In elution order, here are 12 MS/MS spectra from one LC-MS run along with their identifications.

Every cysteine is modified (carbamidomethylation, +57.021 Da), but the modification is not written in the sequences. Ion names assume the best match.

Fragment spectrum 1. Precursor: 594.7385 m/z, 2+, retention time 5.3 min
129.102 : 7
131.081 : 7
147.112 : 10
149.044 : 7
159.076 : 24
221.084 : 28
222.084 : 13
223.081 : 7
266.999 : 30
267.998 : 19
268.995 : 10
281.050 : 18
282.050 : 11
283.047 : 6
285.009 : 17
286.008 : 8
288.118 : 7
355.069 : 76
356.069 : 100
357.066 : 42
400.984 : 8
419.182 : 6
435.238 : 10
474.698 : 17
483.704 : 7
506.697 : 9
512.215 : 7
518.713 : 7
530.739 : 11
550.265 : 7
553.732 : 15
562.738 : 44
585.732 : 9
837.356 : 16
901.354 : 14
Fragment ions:
* 147.112 = y1+ +K
* 435.238 = y3+ +CK
* 550.265 = y4+ +D
* 901.354 = y7+ +GM[Oxidation]M[Oxidation]
* 159.076 = b2+ +TG
* 288.118 = b3+ +E
* 129.102 = y1-H2O+
* 837.356 = y7-CH4SO+
* 506.697 = y8-H2O++
* 131.081 = a2+
* 562.738 = parent-CH4SO++
* 585.732 = parent-H2O++
Sequence: TGEGM[Oxidation]M[Oxidation]DCKK 99%
PTMs: oxidation on M5 and oxidation on M6 | Formula: C44H77N13O19S3 | Bond coverage: 5 of 9

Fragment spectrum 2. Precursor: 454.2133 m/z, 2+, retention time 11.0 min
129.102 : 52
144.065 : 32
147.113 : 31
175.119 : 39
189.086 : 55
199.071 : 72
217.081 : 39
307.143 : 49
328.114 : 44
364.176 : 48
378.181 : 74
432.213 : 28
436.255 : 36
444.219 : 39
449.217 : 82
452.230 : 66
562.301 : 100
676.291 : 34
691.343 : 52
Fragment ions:
* 147.113 = y1+ +K
* 307.143 = y2+ +C
* 378.181 = y3+ +A
* 449.217 = y4+ +A
* 562.301 = y5+ +L
* 691.343 = y6+ +E
* 217.081 = b2+ +DT
* 129.102 = y1-H2O+
* 199.071 = b2-H2O+
* 328.114 = b3-H2O+
* 189.086 = a2+
Sequence: DTELAACK 99%
PTMs: only the fixed ones | Formula: C36H62N10O15S | Bond coverage: 6 of 7

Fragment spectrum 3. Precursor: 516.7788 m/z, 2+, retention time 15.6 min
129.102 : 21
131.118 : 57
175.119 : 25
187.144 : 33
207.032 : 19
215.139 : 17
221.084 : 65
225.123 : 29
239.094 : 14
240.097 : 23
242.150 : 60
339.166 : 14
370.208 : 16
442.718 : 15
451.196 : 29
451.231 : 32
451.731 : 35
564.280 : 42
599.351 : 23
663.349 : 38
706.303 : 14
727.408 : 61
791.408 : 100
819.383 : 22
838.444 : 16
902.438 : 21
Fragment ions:
* 175.119 = y1+ +R
* 451.196 = y3+ +M[Oxidation]E
* 564.280 = y4+ +L
* 663.349 = y5+ +V
* 791.408 = y6+ +Q
* 242.150 = b2+ +IQ
* 370.208 = b3+ +Q
* 599.351 = y5-CH4SO+
* 727.408 = y6-CH4SO+
* 902.438 = y7-NH3+
* 451.231 = y7-H2O++
* 225.123 = b2-NH3+
* 451.731 = y7-H2O++ isotope
Sequence: IQQVLM[Oxidation]ER 99%
PTMs: oxidation on M6 | Formula: C43H77N13O14S | Bond coverage: 5 of 7

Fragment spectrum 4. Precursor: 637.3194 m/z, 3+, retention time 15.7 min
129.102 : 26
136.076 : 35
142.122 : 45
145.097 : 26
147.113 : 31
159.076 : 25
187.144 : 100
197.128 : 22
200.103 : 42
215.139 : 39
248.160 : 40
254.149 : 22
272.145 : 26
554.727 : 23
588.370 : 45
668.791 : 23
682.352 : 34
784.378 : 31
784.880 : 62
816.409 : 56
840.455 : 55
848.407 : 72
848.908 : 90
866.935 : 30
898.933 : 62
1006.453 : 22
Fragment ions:
* 147.113 = y1+ +K
* 248.160 = y2+ +T
* 588.370 = y5+ +VQI
* 840.455 = y7+ +HD
* 682.352 = y12++
* 784.378 = y14++ +GM[Oxidation]
* 848.407 = y16++ +GA
* 898.933 = y17++ +T
* 215.139 = b2+ +IT
* 129.102 = y1-H2O+
* 816.409 = y16-CH4SO++
* 866.935 = y17-CH4SO++
* 197.128 = b2-H2O+
* 254.149 = b3-H2O+
* 187.144 = a2+
* 159.076 = TG internal
* 848.908 = y16++ isotope
Sequence: ITGAGM[Oxidation]AESHVHDVQITK 90%
PTMs: oxidation on M6 | Formula: C80H132N24O28S | Bond coverage: 8 of 17

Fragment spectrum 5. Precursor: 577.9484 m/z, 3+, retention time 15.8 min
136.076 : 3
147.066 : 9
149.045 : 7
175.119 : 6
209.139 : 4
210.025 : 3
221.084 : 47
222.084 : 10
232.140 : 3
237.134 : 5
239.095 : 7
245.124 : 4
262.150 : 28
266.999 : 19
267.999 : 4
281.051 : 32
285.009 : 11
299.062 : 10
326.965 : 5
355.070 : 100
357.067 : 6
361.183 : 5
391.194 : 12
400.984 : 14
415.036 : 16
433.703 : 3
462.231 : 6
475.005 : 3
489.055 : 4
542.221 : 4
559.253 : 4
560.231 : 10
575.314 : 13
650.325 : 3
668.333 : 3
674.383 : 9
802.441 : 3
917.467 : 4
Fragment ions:
* 175.119 = y1+ +R
* 232.140 = y2+ +G
* 361.183 = y3+ +E
* 462.231 = y4+ +T
* 575.314 = y5+ +L
* 674.383 = y6+ +V
* 802.441 = y7+ +Q
* 917.467 = y8+ +D
* 237.134 = b2+ +HV
* 668.333 = b7+
* 650.325 = b7-H2O+
* 209.139 = a2+
Sequence: HVVGSTSM[Oxidation]DQVLTEGR 90%
PTMs: oxidation on M8 | Formula: C70H118N22O27S | Bond coverage: 10 of 15

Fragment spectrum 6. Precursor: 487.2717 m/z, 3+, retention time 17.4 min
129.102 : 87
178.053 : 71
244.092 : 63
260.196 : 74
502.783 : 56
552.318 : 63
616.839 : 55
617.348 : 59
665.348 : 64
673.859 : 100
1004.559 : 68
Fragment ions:
* 260.196 = y2+ +IK
* 617.348 = y5+ +VEE
* 1004.559 = y9+
* 502.783 = y9++
* 552.318 = y10++ +V
* 616.839 = y11++ +E
* 673.859 = y12++ +N
* 129.102 = y1-H2O+
* 665.348 = y12-NH3++
* 244.092 = NE internal
Sequence: INEVTASKVEEIK 99%
PTMs: none | Formula: C63H110N16O23 | Bond coverage: 6 of 12

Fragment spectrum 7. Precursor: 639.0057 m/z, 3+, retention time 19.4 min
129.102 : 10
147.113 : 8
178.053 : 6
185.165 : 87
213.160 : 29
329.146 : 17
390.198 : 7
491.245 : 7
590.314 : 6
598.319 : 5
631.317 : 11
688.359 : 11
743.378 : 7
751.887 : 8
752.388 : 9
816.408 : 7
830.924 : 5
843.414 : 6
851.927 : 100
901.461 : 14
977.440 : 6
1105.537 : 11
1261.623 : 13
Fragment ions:
* 147.113 = y1+ +K
* 390.198 = y3+ +NE
* 491.245 = y4+ +T
* 590.314 = y5+ +V
* 977.440 = y8+ +EEE
* 1105.537 = y9+ +K
* 1261.623 = y11+ +GV
* 631.317 = y11++
* 751.887 = y13++ +QL
* 816.408 = y14++ +E
* 851.927 = y15++ +A
* 901.461 = y16++ +V
* 213.160 = b2+ +IV
* 129.102 = y1-H2O+
* 743.378 = y13-NH3++
* 843.414 = y15-NH3++
* 185.165 = a2+
* 329.146 = AEQ internal
* 752.388 = y13++ isotope
Sequence: IVAEQLGVKEEEVTNEK 99%
PTMs: none | Formula: C82H139N21O31 | Bond coverage: 11 of 16

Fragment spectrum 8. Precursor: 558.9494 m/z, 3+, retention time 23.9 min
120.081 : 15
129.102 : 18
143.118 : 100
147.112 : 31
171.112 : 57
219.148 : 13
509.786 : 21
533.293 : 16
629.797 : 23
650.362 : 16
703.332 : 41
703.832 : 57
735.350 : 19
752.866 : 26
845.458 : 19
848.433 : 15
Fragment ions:
* 147.112 = y1+ +K
* 533.293 = y5+
* 735.350 = y7+ +SD
* 848.433 = y8+ +L
* 629.797 = y12++
* 703.332 = y13++ +F
* 752.866 = y14++ +V
* 171.112 = b2+ +AV
* 129.102 = y1-H2O+
* 143.118 = a2+
* 120.081 = imm F
* 703.832 = y13++ isotope
Sequence: AVVFDASHLSDSDALK 90%
PTMs: none | Formula: C73H115N19O26 | Bond coverage: 7 of 15

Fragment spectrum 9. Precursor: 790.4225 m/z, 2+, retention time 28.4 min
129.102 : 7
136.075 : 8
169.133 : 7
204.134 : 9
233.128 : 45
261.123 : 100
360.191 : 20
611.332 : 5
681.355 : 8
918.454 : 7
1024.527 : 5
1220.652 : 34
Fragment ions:
* 204.134 = y2+ +GK
* 681.355 = y6+
* 1024.527 = y9+ +TEL
* 1220.652 = y11+ +PV
* 261.123 = b2+ +PY
* 360.191 = b3+ +V
* 129.102 = y1-H2O+
* 233.128 = a2+
* 136.075 = imm Y
Sequence: PYVPVTELSQYVGK 90%
PTMs: none | Formula: C74H114N16O22 | Bond coverage: 5 of 13

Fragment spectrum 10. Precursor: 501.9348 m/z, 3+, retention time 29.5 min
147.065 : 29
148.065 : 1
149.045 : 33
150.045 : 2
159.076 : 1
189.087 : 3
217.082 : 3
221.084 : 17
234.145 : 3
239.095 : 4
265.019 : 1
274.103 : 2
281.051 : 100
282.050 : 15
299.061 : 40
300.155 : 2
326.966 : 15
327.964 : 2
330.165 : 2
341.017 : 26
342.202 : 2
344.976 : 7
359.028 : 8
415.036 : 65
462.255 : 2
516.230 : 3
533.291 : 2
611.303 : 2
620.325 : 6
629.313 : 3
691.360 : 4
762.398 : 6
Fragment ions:
* 234.145 = y2+ +SK
* 462.255 = y4+ +DI
* 533.291 = y5+ +A
* 620.325 = y6+ +S
* 691.360 = y7+ +A
* 762.398 = y8+ +A
* 217.082 = b2+ +SE
* 330.165 = b3+ +L
* 629.313 = b6+ +IDA
* 611.303 = b6-H2O+
* 189.087 = a2+
Sequence: SELIDAIAASADISK 90%
PTMs: none | Formula: C64H110N16O25 | Bond coverage: 9 of 14

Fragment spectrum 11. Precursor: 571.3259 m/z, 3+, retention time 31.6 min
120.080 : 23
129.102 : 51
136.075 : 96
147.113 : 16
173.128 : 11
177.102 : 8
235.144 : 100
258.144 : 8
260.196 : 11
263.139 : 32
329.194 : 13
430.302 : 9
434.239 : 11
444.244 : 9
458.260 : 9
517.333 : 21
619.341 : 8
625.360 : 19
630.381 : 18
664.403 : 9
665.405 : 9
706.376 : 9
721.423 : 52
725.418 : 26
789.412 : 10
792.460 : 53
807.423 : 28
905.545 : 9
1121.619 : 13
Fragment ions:
* 147.113 = y1+ +K
* 260.196 = y2+ +L
* 430.302 = y4+ +GI
* 517.333 = y5+ +S
* 664.403 = y6+ +F
* 721.423 = y7+ +G
* 792.460 = y8+ +A
* 905.545 = y9+ +I
* 1121.619 = y11+ +DT
* 625.360 = y12++ +K
* 725.418 = y14++ +SL
* 263.139 = b2+ +YV
* 706.376 = b6+
* 807.423 = b7+ +T
* 129.102 = y1-H2O+
* 789.412 = b7-H2O+
* 235.144 = a2+
* 258.144 = SGI internal
* 444.244 = SLKD internal
* 458.260 = LKDT internal
* 120.080 = imm F
* 136.075 = imm Y
Sequence: YVSLKDTIAGFSGILK 99%
PTMs: none | Formula: C80H130N18O23 | Bond coverage: 12 of 15

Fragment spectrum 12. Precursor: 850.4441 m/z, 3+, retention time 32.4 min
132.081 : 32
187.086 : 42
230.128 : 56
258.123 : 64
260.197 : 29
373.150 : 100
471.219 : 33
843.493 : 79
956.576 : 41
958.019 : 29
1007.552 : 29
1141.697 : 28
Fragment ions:
* 260.197 = y2+ +LK
* 843.493 = y7+
* 956.576 = y8+ +L
* 958.019 = y17++
* 1007.552 = y18++ +V
* 258.123 = b2+ +AW
* 373.150 = b3+ +D
* 230.128 = a2+
* 471.219 = NVQE internal
Sequence: AWDYVDDTDKSIAILNVQEILK 90%
PTMs: none | Formula: C115H181N27O38 | Bond coverage: 7 of 21

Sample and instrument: Sample conditions: material: biological traces on historical clothing; extract: SDS-PAGE single band, trypsin digest. Proteins were cut into peptides with trypsin. The instrument used was Orbitrap Astral.